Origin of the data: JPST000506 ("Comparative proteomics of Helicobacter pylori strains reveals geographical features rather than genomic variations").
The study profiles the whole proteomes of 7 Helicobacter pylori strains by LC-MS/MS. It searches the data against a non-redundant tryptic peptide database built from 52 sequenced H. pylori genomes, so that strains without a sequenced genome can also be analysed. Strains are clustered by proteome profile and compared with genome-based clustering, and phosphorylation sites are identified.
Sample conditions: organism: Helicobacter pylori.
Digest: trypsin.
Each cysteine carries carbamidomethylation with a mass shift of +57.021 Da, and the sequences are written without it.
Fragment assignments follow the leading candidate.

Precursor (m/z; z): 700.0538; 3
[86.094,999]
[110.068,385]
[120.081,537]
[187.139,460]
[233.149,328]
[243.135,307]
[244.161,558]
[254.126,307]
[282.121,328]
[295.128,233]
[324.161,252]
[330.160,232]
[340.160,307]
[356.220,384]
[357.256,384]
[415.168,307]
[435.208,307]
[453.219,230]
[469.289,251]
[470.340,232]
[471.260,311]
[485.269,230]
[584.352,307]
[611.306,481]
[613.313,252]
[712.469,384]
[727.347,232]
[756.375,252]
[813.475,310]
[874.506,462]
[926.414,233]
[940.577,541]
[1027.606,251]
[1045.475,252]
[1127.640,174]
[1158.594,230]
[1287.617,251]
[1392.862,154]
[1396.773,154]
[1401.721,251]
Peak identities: {"y2": 244.161, "y3": 357.256, "y4": 470.340, "y6": 712.469, "y8": 940.577, "b3": 330.160, "b10": 1045.475, "b11": 1158.594, "b12": 1287.617, "b9-18": 926.414, "EII internal": 356.220, "L/I immonium": 86.094}
Leading candidate: TLDGNQSVETIEVEIILPK
How sure: 0.90
Modifications: none
Theoretical neutral mass: 2097.1205 Da
Mass error: +9.1 ppm
Cleavages seen: 8 of 18
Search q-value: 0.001
From protein: Cell division topological specificity factor (minE, Q9ZMA7)
Position in protein: 59-77
Species: Helicobacter pylori
Order taken from the database: T1-D3, G4-T10, E14-I15, P18-K19